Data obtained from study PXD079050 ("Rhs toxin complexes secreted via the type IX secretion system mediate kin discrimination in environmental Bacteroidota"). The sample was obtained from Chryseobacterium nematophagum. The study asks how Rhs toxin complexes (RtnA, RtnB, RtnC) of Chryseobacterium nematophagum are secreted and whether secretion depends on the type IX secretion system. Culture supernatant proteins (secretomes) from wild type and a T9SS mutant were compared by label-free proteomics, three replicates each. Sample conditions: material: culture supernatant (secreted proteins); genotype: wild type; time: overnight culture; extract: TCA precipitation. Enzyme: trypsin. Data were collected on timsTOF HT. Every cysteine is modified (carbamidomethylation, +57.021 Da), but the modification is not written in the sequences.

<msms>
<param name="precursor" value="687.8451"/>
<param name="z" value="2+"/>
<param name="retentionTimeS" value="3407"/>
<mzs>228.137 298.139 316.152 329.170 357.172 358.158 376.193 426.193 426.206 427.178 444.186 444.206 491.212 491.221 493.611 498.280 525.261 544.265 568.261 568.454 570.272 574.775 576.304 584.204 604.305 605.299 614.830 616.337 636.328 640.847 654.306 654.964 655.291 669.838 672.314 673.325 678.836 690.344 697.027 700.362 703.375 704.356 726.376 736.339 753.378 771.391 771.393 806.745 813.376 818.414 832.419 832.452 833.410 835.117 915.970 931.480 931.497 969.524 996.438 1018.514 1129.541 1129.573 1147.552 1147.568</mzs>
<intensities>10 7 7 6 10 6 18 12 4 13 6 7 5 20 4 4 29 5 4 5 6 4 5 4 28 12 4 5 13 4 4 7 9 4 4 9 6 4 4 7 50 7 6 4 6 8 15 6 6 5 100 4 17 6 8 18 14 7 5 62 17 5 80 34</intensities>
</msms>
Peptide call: NIESVEVIDGSGR
Certainty: 99%
Molecular formula: C56H95N17O23 | Mass error: -2.2 ppm | Bonds covered: 8 of 12 | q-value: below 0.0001 | Protein: T9SS C-terminal target domain-containing protein (D1632_04965, A0A3M7LFJ5) | Location: 755-767 | Organism: Chryseobacterium nematophagum | Residues whose order the peaks leave open: N1-I2, G10-R13
Matched peaks:
228.137: b2
298.139: ESV-H2O internal
316.152: ESV internal
357.172: b3
376.193: y4
426.193: b4-H2O
427.178: b4-NH3
444.206: b4
491.221: y5
525.261: b5-H2O
604.305: y6
654.306: b6-H2O
655.291: b6-NH3
672.314: b6
678.836: parent-H2O(2+)
703.375: y7
753.378: b7-H2O
771.391: b7
832.419: y8
931.480: y9
1018.514: y10
1129.541: y11-H2O
1147.552: y11